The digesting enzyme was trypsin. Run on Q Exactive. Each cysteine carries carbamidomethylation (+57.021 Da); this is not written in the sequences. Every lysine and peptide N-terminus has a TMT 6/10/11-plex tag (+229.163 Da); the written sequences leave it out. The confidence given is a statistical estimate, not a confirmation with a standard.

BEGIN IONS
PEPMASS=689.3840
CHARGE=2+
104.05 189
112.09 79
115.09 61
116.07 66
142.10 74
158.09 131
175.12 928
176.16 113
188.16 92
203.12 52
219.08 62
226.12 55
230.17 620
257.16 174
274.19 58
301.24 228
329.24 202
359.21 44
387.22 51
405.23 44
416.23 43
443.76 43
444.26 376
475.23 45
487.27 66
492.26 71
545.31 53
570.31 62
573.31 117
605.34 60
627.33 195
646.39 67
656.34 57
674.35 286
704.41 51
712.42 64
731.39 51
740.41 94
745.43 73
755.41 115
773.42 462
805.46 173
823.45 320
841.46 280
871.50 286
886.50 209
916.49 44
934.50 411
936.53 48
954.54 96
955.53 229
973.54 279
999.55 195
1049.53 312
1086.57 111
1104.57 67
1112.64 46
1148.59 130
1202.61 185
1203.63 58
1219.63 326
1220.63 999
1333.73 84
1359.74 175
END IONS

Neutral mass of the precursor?
First m/z − 1.00728, then × 2: 1376.753 Da.

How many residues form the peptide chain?
10 amino acid residues.

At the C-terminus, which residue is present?
Arginine (R).

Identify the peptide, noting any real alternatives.
VDETVLSMVR
Assignment confidence: very strong, 99%

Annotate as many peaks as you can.
104.05 = M immonium, 112.09 = R-17 immonium, 158.09 = y_1-17, 175.12 = y_1, 219.08 = int(SM), 230.17 = cleaved tag, 257.16 = y_2-17, 274.19 = y_2, 301.24 = a_1, 329.24 = b_1, 387.22 = y_3-18, 405.23 = y_3, 444.26 = b_2, 475.23 = y_4-17, 492.26 = y_4, 545.31 = a_3, 573.31 = b_3, 605.34 = y_5, 656.34 = b_4-18, 674.35 = b_4, 704.41 = y_6, 745.43 = a_5, 755.41 = b_5-18, 773.42 = b_5, 805.46 = y_7, 886.50 = b_6, 916.49 = y_8-18, 934.50 = y_8, 955.53 = b_7-18, 973.54 = b_7, 1049.53 = y_9, 1086.57 = b_8-18, 1104.57 = b_8

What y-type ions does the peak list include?
y1, y2, y3, y4, y5, y6, y7, y8 and y9.

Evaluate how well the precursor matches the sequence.
The calculated value is m/z 689.3841, and the resulting error is -0.1 ppm.

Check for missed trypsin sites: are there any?
The peptide contains none.

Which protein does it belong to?
Lethal giant larvae homologue 2 domain-containing protein (NEMVEDRAFT_v1g85009, A7RKR7), residues 701 to 710.